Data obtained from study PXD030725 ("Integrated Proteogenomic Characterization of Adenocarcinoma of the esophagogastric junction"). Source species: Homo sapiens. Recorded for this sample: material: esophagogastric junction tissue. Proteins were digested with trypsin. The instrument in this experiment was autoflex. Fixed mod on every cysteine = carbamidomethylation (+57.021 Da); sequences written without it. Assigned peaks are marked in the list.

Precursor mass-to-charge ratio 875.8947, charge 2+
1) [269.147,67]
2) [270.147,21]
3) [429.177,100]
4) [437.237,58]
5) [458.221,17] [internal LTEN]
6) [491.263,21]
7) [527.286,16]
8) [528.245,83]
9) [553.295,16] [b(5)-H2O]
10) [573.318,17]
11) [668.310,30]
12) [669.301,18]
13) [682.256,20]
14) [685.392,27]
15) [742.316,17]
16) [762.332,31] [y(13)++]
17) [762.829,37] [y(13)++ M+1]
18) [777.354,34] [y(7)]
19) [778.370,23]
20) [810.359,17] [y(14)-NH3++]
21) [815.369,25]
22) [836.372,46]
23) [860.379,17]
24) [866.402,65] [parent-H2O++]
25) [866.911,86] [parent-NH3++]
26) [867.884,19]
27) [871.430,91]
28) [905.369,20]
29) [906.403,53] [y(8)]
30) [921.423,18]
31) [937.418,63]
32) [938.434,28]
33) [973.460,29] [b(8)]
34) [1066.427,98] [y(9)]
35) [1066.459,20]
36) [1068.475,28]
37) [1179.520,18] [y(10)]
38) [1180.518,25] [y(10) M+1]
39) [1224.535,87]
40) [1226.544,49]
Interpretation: ILTENLCEGTEDLDK with an M+1 precursor, fair / ILTEN(deam)LCEGTEDLDK, speculative
Observed mass: 1749.775 Da (M+1 peak)